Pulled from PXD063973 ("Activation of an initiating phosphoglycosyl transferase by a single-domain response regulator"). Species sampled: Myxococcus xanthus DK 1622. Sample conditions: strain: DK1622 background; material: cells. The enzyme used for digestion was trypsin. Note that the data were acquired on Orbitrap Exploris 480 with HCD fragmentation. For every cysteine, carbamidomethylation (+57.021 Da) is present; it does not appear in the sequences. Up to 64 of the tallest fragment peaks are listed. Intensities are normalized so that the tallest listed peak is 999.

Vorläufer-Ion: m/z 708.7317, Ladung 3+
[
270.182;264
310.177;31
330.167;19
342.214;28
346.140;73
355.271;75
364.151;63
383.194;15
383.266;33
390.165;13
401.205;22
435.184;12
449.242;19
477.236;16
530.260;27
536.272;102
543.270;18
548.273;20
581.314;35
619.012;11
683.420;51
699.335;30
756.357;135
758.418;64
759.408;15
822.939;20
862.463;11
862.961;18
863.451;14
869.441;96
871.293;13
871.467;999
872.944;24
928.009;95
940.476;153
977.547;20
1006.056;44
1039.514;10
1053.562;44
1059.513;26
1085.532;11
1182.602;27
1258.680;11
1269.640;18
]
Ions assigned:
683.420: y_6
342.214: y_6 2+
581.314: y_10 2+
1258.680: y_11
758.418: y_13 2+
822.939: y_14 2+
871.467: y_15 2+
928.009: y_16 2+
619.012: y_16 3+
977.547: y_17 2+
1006.056: y_18 2+
270.182: b_3
383.266: b_4
862.463: y_15-H2O 2+
862.961: y_15-NH3 2+
355.271: a_4
390.165: int(YEP)
Peptide: LGVIPETRPSVYEPVQIAR (prob. 99%)
Calculated monoisotopic mass: 2123.1739 Da; Precursor mass error: -0.3 ppm; Cleavages seen: 9 of 18; Measured neutral mass: 2123.173 Da